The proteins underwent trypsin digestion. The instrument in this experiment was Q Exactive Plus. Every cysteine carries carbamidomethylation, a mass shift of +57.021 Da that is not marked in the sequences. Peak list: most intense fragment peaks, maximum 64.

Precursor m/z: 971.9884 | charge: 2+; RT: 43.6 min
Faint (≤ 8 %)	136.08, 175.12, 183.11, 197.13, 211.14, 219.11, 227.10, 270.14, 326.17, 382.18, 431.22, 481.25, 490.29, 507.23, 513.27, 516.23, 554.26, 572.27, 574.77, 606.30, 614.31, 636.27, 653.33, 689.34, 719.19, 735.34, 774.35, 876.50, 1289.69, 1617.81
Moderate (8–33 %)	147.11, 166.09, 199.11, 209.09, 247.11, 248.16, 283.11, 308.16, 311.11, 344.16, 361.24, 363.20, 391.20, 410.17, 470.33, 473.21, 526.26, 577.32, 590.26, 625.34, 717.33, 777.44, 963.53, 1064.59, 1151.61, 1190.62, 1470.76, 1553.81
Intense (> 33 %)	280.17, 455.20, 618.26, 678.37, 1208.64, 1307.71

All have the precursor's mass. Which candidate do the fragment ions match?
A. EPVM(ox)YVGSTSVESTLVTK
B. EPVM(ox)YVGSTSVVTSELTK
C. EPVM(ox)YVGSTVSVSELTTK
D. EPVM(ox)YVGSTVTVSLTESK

It's B: EPVM(ox)YVGSTSVVTSELTK. Counting the matched b and y ions gives 16 for A, 20 for B, 16 for C and 14 for D.

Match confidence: 99%
Labelled peaks: [(136.08, "imm(Y)"), (147.11, "y1"), (197.13, "internal-PV"), (199.11, "a2"), (209.09, "b2-18"), (227.10, "b2"), (247.11, "internal-VM(ox)"), (248.16, "y2"), (283.11, "internal-M(ox)Y-28"), (308.16, "b3-18"), (311.11, "internal-M(ox)Y"), (326.17, "b3"), (344.16, "internal-PVM(ox)"), (361.24, "y3"), (410.17, "internal-VM(ox)Y"), (455.20, "b4-18"), (473.21, "b4"), (490.29, "y4"), (507.23, "internal-PVM(ox)Y"), (572.27, "b5-64"), (577.32, "y5"), (618.26, "b5-18"), (636.27, "b5"), (678.37, "y6"), (717.33, "b6-18"), (735.34, "b6"), (774.35, "b7-18"), (777.44, "y7"), (876.50, "y8"), (963.53, "y9"), (1064.59, "y10"), (1151.61, "y11"), (1190.62, "y12-18"), (1208.64, "y12"), (1289.69, "y13-18"), (1307.71, "y13"), (1470.76, "y14"), (1553.81, "y15-64"), (1617.81, "y15")]